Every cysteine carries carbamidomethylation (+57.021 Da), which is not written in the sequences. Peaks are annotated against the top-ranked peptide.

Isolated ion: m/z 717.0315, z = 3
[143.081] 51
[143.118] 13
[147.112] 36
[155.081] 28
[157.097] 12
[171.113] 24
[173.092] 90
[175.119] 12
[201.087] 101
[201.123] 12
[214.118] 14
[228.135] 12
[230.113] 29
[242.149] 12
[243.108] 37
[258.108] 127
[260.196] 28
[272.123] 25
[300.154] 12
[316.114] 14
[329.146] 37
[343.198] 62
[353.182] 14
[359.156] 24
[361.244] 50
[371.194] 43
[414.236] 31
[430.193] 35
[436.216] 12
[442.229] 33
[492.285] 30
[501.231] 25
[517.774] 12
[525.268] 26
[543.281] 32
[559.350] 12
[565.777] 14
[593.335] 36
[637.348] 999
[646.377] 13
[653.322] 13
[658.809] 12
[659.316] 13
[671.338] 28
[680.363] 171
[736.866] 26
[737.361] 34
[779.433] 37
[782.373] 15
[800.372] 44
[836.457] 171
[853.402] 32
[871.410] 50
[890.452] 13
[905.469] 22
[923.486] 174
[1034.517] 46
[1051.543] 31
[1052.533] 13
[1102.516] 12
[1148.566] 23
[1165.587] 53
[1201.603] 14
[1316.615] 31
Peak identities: 923.486 = y9 | 680.363 = y6 | 836.457 = y8 | 258.108 = b3 | 201.087 = b2 | 173.092 = a2 | 343.198 = a4 | 1165.587 = y11 | 361.244 = y3 | 871.410 = b9 | 1034.517 = y10-NH3 | 800.372 = b8 | 371.194 = b4 | 243.108 = internal NQ | 329.146 = internal QEA | 779.433 = y7 | 593.335 = y5 | 147.112 = y1 | 430.193 = internal ATQE | 442.229 = b5 | 853.402 = b9-H2O | 543.281 = b6 | 1051.543 = y10 | 414.236 = a5 | 492.285 = y4 | 230.113 = a3 | 671.338 = b7 | 260.196 = y2 | 525.268 = b6-H2O | 359.156 = internal TQE | 171.113 = internal GL | 1148.566 = y11-NH3 | 905.469 = y9-H2O | 782.373 = b8-H2O | 353.182 = b4-H2O | 143.118 = internal GL-CO | 653.322 = b7-H2O | 242.149 = internal GLA | 157.097 = internal GV | 228.135 = internal LN | 300.154 = internal EGL
Match: AEGLATQEALNQSGVSTMTLK
P(correct): 0.99
Chemical formula: C89H153N25O34S
Theoretical neutral mass: 2148.0732 Da
Precursor error: -0.3 ppm
Bonds covered: 19 of 20
Protein's organism: Bdellovibrio bacteriovorus
Precursor neutral mass: 2148.073 Da
Order not shown by the fragments: A1-E2

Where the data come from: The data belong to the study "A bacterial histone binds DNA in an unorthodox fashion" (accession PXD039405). Sample conditions: organism: Bdellovibrio bacteriovorus; material: cells; extract: whole cell extract; method: Q Exactive, HCD, 120 min gradient. Digestion: trypsin. Fragmentation was done with HCD.